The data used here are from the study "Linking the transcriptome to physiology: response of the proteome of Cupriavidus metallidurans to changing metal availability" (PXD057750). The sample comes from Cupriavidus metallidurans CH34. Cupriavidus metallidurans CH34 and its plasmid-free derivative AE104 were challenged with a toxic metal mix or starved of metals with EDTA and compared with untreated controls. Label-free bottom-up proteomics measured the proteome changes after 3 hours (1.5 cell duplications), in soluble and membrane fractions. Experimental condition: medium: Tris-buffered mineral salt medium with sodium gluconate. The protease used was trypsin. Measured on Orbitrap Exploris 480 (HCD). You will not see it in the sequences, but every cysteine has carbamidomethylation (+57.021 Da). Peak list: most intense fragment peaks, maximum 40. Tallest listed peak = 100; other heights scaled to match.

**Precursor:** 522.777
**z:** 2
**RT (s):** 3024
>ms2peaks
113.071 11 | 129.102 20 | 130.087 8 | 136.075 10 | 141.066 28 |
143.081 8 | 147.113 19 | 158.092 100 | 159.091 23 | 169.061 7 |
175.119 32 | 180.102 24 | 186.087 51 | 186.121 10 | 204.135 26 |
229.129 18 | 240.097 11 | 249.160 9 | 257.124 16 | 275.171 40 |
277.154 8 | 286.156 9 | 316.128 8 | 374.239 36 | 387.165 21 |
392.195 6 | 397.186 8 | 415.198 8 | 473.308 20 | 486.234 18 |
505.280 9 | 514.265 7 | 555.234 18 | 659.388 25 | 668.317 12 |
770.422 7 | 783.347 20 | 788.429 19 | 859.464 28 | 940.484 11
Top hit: NAAEWVVAGK (prob. 0.99)
Mods: none
Share of listed intensity explained: 73%
Bond coverage: 8 of 9
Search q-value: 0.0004
Protein match: Glutamate and aspartate transporter subunit periplasmic-binding component of ABC superfamily (gltI, Q1LQI9)
Protein's organism: Cupriavidus metallidurans
Precursor neutral mass: 1043.539 Da
Residues whose order the peaks leave open: N1-A2
Assigned peaks:
ion	m/z
y1+	147.11
y2+	204.14
y3+	275.17
y4+	374.24
y5+	473.31
y6+	659.39
y7+	788.43
y8+	859.46
b2+	186.09
b3+	257.12
y1-H2O+	129.10
y1-NH3+	130.09
y7-H2O+	770.42
b2-NH3+	169.06
b3-NH3+	240.10
a2+	158.09
a3+	229.13
precursor-NH3++	514.27
internal AA	143.08
internal WV	286.16
internal EW	316.13
internal AEW	387.17
internal EWV-H2O	397.19
internal EWV	415.20
internal AEWV	486.23
W immonium	159.09